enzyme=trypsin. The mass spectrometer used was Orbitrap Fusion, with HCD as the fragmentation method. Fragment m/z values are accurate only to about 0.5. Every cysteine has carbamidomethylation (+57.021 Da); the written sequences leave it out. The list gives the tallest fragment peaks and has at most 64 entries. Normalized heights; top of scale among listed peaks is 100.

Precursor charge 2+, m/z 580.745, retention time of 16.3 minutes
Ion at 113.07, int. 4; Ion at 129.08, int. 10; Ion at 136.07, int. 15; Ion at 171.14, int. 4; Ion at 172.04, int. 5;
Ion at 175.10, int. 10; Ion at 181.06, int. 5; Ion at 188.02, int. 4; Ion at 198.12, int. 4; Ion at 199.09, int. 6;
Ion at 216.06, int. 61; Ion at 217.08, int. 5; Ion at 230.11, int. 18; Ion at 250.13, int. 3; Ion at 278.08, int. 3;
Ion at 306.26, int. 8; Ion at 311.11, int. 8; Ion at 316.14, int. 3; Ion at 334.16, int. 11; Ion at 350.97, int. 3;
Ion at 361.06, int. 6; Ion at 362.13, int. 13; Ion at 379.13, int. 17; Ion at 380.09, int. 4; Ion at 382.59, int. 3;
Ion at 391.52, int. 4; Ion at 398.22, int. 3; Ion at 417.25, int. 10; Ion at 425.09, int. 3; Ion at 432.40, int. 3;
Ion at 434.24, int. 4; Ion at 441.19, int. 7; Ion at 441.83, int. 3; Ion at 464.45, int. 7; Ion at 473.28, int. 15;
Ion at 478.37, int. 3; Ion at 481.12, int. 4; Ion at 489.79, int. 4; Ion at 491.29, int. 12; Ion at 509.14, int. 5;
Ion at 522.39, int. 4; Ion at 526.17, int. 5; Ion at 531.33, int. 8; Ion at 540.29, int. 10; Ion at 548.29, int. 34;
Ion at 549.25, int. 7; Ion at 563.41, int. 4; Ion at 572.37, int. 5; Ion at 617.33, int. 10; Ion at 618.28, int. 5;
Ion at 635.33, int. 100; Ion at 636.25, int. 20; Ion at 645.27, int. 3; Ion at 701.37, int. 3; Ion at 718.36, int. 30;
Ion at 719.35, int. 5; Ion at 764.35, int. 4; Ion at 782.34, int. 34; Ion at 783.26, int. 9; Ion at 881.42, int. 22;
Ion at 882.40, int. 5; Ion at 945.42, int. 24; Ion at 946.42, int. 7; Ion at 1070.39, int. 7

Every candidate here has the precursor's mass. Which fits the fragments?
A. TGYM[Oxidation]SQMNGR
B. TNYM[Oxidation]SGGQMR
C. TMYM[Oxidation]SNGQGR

(B)
The number of matched b and y ions is 1 for A, 13 for B and 5 for C.

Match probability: 99%
Peak identities: 175.10 [y1], 306.26 [y2], 434.24 [y3], 491.29 [y4], 548.29 [y5], 635.33 [y6], 782.34 [y7], 945.42 [y8], 216.06 [b2], 379.13 [b3], 526.17 [b4], 417.25 [y3-NH3], 531.33 [y5-NH3], 617.33 [y6-H2O], 764.35 [y7-H2O], 198.12 [b2-H2O], 199.09 [b2-NH3], 362.13 [b3-NH3], 509.14 [b4-NH3], 473.28 [y4-H2O or y8++], 136.07 [immonium Y], 380.09 [b3 isotope], 549.25 [y5 isotope], 636.25 [y6 isotope], 783.26 [y7 isotope], 946.42 [y8 isotope]